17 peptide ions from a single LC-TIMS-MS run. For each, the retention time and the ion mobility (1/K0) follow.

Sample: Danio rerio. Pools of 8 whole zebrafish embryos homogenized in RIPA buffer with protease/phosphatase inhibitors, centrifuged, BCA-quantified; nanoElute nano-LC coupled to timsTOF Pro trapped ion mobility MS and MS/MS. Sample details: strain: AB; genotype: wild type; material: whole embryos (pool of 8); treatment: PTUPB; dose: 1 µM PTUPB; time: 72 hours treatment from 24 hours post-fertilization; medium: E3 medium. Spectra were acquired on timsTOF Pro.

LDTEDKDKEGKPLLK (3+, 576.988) RT 22.3 min; 1/K0 = 0.862
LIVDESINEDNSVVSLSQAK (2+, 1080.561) RT 57.3 min; 1/K0 = 1.165
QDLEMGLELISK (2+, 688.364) RT 66.9 min; 1/K0 = 0.942
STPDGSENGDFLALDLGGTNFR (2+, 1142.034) RT 66.4 min; 1/K0 = 1.204
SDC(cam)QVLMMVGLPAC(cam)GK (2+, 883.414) RT 66.4 min; 1/K0 = 1.055
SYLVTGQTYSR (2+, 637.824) RT 49.3 min; 1/K0 = 0.913
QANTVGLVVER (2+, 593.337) RT 31.6 min; 1/K0 = 0.876
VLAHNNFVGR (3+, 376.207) RT 24.9 min; 1/K0 = 0.706
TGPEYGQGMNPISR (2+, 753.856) RT 47.9 min; 1/K0 = 0.965
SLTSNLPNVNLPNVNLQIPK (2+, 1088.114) RT 66.8 min; 1/K0 = 1.174
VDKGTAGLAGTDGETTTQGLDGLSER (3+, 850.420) RT 59.3 min; 1/K0 = 0.935
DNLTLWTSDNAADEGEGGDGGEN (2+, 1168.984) RT 43.3 min; 1/K0 = 1.148
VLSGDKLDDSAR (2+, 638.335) RT 23.1 min; 1/K0 = 0.942
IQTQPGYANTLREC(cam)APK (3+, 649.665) RT 60.0 min; 1/K0 = 0.910
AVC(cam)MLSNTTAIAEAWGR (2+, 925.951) RT 67.3 min; 1/K0 = 1.089
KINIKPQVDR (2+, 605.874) RT 23.3 min; 1/K0 = 0.928
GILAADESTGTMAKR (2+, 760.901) RT 63.6 min; 1/K0 = 1.039